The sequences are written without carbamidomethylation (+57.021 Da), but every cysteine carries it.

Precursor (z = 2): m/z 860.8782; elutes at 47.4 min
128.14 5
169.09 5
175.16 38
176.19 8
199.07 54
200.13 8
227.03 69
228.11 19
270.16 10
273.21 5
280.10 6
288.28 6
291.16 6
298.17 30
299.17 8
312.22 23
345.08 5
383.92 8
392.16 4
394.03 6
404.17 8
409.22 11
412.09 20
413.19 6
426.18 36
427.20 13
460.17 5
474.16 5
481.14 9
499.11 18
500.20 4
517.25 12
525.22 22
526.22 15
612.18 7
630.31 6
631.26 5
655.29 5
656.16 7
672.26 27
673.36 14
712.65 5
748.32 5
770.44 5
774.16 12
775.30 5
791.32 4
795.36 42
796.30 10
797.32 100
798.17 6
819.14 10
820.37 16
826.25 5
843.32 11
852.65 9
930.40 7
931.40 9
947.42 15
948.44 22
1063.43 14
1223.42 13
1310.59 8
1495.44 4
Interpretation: [Delta:H(2)C(2)]-EAANSCDQFFVNHR, likely, 75%
Fragment annotation:
b_2: 227.03
a_2: 199.07
y_1: 175.16
y_3: 426.18
b_3: 298.17
y_5: 672.26
y_2: 312.22
y_4: 525.22
b_4: 412.09
b_5: 499.11
y_7: 947.42
y_5 iso1: 673.36
y_3 iso1: 427.20
b_7: 774.16
y_3-NH3: 409.22
a_3: 270.16
b_5-H2O: 481.14
y_7-NH3: 930.40
b_3-H2O: 280.10
b_4 iso1: 413.19
b_4-H2O: 394.03
y_7^2: 474.16
a_1: 128.14
b_7 iso1: 775.30
b_5 iso1: 500.20

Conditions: Species sampled: Salmonella phage SPN3US. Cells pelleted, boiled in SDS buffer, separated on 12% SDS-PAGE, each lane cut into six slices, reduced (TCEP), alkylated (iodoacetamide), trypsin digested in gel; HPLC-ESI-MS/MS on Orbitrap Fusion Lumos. Experimental condition: material: cells; medium: M9CA medium with glucose. Protease used: trypsin. Instrument of acquisition: Orbitrap Fusion Lumos. Fragments were measured at unit resolution, so match them within 0.5 m/z.